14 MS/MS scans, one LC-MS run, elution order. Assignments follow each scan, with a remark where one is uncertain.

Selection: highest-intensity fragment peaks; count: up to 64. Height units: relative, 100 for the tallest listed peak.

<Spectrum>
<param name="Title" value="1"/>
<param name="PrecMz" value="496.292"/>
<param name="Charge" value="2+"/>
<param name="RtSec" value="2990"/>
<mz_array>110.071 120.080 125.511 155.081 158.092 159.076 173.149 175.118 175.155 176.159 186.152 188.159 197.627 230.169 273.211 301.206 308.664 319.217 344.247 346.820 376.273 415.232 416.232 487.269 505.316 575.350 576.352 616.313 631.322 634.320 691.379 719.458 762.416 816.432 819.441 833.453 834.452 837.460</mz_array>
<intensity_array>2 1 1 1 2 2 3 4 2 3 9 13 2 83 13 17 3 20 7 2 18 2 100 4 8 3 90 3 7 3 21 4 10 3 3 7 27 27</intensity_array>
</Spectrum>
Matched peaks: none made
Ranked matches: no peptide assigned
Observed mass: 990.569 Da

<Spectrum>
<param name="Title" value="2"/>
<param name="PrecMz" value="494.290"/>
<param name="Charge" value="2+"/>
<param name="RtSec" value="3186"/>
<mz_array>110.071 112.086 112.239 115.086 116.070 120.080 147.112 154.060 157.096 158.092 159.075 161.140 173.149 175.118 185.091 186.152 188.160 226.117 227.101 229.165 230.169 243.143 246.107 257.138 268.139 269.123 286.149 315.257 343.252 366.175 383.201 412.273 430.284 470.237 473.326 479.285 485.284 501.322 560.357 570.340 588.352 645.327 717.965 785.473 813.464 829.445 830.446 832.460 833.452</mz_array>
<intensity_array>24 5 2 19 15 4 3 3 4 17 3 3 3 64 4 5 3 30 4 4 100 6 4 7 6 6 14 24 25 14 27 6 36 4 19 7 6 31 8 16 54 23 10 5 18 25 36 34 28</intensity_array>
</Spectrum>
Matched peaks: imm R-NH3 = 112.086; int SP-CO = 157.096; y1-NH3 = 158.092; int SA = 159.075; y1 = 175.118; int SP = 185.091; int PQ = 226.117; whole tag = 230.169; int SAS = 246.107; y2-NH3 = 286.149; a1 = 315.257; b1 = 343.252; y3-NH3 = 383.201; b2-H2O = 412.273; b2 = 430.284; y4-NH3 = 470.237; a3 = 473.326; p-H2O^2 = 485.284; b3 = 501.322; a4 = 560.357; b4-H2O = 570.340; b4 = 588.352; y6 = 645.327; a6 = 785.473; b6 = 813.464
Ranked matches:
#1 (tmt)-ISASPQR	low, 50%
Observed mass: 986.565 Da

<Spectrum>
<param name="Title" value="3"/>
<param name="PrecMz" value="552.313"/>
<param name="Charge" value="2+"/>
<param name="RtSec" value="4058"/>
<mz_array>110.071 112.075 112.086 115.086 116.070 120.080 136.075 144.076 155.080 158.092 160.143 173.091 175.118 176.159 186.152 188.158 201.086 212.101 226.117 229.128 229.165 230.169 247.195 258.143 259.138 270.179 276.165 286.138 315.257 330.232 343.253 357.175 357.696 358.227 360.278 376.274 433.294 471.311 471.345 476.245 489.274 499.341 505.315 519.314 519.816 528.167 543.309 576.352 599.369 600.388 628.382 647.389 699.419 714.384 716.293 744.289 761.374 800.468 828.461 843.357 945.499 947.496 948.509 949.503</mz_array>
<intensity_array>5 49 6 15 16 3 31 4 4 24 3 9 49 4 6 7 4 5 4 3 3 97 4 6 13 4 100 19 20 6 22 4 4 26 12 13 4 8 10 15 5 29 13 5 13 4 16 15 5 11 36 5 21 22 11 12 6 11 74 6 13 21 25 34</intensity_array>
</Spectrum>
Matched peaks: imm R-NH3 = 112.086; y1-NH3 = 158.092; y1 = 175.118; whole tag = 230.169; y2-NH3 = 259.138; y2 = 276.165; a3 = 471.345; y4 = 476.245; b3 = 499.341; p-H2O^2 = 543.309; a4 = 600.388; b4 = 628.382; b5 = 699.419; a6 = 800.468; b6 = 828.461
Ranked matches:
#1 (tmt)-AVVEAETR	low, 60%
Observed mass: 1102.611 Da

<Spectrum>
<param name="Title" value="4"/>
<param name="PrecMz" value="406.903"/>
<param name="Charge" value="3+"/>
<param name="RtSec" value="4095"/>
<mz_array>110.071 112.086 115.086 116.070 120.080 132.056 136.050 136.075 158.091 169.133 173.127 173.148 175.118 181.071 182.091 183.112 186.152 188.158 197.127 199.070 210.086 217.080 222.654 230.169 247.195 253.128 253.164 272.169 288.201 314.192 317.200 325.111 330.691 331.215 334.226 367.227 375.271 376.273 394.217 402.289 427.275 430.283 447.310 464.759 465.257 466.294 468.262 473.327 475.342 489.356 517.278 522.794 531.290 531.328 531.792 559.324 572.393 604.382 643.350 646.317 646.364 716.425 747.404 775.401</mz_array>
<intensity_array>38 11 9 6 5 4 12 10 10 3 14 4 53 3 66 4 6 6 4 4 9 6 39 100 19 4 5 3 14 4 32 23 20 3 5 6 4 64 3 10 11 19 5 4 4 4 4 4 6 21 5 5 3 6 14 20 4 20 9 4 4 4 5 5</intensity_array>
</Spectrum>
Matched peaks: imm R-NH3 = 112.086; y1-NH3 = 158.091; y1 = 175.118; y3^2 = 222.654; whole tag = 230.169; y2-NH3 = 314.192; b1 = 317.200; y5^2 = 330.691; y2 = 331.215; y3-NH3 = 427.275; b7^2 = 522.794; a3 = 531.328; b3 = 559.324; y5-NH3 = 643.350; a5 = 747.404; b5 = 775.401
Ranked matches:
#1 (tmt)-SEISELRR	moderate, 80%
Observed mass: 1217.687 Da

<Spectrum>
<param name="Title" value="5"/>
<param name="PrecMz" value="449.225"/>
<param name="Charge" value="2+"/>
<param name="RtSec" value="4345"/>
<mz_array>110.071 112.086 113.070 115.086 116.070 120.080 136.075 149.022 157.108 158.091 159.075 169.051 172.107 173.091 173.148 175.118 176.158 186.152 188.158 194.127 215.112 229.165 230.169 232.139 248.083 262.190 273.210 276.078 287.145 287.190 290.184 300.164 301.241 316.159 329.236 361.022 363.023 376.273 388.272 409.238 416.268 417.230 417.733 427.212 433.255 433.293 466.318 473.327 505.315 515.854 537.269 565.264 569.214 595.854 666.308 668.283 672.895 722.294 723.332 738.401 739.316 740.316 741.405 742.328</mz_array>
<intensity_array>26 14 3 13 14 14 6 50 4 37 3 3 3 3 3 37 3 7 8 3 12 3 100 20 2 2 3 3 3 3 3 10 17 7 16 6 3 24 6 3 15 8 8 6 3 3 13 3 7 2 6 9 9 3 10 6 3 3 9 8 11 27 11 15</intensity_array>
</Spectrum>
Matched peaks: none made
Ranked matches: unknown
Observed mass: 896.435 Da

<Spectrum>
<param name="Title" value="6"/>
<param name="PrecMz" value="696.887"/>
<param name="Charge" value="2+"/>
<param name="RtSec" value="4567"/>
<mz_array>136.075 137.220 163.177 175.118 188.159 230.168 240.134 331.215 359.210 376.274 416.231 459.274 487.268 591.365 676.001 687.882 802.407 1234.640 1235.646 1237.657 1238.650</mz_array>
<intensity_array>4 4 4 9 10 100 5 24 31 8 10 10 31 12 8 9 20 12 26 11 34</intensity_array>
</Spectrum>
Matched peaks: whole tag = 230.168; a1 = 331.215; b1 = 359.210; y1 = 376.274; b2 = 416.231; a3 = 459.274; b3 = 487.268; y3 = 591.365; p-H2O^2 = 687.882; b6 = 802.407
Ranked matches:
#1 (tmt)-EGAISDNTK(tmt)	moderate, 70%
Observed mass: 1391.759 Da

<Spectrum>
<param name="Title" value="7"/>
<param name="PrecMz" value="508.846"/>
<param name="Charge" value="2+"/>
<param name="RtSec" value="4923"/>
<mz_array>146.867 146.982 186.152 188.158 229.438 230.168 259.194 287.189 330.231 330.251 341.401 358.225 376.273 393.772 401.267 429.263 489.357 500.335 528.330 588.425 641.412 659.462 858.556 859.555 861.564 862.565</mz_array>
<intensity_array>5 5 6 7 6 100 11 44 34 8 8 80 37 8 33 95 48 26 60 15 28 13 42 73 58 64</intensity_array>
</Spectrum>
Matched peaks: none made
Ranked matches: no confident match
Observed mass: 1015.677 Da

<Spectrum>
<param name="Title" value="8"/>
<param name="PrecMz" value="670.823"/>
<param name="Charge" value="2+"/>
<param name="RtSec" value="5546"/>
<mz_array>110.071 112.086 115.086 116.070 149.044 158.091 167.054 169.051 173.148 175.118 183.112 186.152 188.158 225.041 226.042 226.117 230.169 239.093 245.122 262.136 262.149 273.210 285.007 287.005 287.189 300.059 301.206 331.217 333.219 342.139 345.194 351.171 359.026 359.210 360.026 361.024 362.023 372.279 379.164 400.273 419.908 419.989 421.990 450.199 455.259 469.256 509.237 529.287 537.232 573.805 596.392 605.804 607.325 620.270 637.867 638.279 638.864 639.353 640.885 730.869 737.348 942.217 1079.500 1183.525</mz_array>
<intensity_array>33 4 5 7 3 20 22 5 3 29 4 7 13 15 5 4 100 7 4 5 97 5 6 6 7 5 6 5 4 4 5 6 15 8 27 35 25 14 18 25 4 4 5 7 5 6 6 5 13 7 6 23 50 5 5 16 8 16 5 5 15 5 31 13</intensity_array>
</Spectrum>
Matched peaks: imm R-NH3 = 112.086; y1-NH3 = 158.091; y1 = 175.118; whole tag = 230.169; y2-NH3 = 245.122; y2 = 262.149; a1 = 351.171; b1 = 379.164; b2 = 450.199; a3 = 509.237; b3 = 537.232; b4-H2O = 620.270; b4 = 638.279; b5 = 737.348; b8 = 1079.500
Ranked matches:
#1 (tmt)-C(mmts)ASTVQVDSR	high, 85%
Monoisotopic mass: 1339.6427 Da; Intensity explained: 42%; Bonds covered: 7 of 9; Species: Rattus norvegicus; Observed mass: 1339.631 Da

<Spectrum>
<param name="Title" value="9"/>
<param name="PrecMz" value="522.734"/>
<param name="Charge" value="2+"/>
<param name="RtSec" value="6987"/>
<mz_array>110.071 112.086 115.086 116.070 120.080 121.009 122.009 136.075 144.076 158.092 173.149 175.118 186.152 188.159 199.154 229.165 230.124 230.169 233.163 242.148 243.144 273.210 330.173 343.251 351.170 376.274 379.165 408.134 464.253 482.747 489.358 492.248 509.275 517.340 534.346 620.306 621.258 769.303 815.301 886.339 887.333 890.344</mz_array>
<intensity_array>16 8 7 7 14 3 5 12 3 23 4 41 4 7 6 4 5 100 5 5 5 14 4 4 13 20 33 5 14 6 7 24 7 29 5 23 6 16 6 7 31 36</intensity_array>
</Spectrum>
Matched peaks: none made
Ranked matches: none found
Observed mass: 1043.453 Da

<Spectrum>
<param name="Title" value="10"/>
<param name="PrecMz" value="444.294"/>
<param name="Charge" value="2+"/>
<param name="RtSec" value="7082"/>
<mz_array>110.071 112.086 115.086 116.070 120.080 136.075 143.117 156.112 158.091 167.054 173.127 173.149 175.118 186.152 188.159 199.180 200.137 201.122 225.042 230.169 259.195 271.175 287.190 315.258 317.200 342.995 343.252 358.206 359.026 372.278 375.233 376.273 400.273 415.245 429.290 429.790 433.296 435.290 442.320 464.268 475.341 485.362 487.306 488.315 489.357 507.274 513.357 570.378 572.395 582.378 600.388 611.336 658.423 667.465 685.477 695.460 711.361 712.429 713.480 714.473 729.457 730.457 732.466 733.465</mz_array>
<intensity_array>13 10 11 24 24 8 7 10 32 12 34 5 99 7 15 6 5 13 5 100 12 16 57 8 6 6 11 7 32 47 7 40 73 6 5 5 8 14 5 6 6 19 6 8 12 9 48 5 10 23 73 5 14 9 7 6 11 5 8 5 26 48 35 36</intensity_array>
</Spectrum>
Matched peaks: none made
Ranked matches: no peptide assigned
Observed mass: 886.573 Da

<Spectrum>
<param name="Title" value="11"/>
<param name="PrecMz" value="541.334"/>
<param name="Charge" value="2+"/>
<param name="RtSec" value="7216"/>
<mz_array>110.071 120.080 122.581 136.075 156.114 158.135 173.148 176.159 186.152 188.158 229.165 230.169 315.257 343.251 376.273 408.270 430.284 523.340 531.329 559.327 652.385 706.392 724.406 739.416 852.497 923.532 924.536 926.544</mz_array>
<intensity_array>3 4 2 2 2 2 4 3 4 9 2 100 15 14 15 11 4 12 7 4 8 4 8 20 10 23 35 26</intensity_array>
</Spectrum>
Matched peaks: none made
Ranked matches: no confident match
Observed mass: 1080.653 Da

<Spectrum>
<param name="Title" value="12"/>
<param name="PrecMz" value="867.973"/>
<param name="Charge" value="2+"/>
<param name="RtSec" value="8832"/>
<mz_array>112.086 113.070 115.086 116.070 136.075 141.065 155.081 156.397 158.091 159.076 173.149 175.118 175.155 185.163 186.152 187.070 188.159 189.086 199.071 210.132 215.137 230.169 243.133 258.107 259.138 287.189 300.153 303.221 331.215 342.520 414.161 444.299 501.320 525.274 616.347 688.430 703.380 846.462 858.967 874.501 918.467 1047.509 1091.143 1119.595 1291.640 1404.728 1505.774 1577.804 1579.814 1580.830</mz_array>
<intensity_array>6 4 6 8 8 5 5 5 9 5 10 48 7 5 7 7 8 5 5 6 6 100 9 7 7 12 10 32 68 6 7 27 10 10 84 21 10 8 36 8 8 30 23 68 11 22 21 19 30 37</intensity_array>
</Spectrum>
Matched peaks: imm R-NH3 = 112.086; int SA-H2O = 141.065; y1-NH3 = 158.091; int SA = 159.076; y1 = 175.118; int GE = 187.070; int ST = 189.086; int EL-CO = 215.137; whole tag = 230.169; int EL = 243.133; int AGE = 258.107; y2-NH3 = 259.138; int GEL = 300.153; a1 = 303.221; b1 = 331.215; b2 = 444.299; b3 = 501.320; b4 = 616.347; y6 = 688.430; b5 = 703.380; p-H2O^2 = 858.967; y8 = 874.501; b8 = 918.467; b9 = 1047.509; y11 = 1119.595; y13 = 1291.640; y14 = 1404.728
Ranked matches:
#1 (tmt)-TLGDSSAGELVLSTR	high, 85%
#2 (tmt)-TLGDSGASELVLSTR	very low, 10%
Monoisotopic mass: 1733.9362 Da; Intensity explained: 72%; Bonds covered: 9 of 14; Observed mass: 1733.931 Da

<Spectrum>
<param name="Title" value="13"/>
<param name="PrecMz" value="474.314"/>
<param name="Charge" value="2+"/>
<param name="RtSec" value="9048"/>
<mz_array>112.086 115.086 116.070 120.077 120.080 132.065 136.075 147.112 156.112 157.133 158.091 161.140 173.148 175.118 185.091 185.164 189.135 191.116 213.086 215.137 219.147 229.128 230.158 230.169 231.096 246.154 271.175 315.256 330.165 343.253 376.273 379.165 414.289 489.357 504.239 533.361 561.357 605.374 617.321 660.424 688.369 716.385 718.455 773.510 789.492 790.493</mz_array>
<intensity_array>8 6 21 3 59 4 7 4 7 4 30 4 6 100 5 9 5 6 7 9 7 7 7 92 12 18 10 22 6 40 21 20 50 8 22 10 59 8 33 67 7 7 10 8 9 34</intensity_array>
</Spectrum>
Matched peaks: none made
Ranked matches: no confident match
Observed mass: 946.613 Da

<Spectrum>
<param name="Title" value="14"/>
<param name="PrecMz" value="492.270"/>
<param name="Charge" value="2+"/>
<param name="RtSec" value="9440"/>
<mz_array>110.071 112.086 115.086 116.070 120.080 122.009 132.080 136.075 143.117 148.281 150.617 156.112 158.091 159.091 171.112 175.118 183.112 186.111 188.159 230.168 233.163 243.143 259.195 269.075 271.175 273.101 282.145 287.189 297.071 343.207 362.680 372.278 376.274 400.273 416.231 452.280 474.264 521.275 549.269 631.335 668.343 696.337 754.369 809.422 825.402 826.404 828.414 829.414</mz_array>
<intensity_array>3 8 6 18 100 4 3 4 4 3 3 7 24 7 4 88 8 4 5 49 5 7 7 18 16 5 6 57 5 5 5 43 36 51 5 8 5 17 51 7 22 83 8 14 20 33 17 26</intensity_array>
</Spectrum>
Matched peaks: none made
Ranked matches: unassigned
Observed mass: 982.525 Da

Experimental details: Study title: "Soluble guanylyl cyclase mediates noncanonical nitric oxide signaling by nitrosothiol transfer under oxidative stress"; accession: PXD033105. Species listed for the study: Mus musculus and Rattus norvegicus. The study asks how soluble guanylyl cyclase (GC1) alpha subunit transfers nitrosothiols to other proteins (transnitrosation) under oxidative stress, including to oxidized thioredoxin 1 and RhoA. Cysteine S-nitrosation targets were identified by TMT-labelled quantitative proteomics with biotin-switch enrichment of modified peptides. The proteins underwent trypsin digestion. MS instrument: Q Exactive HF.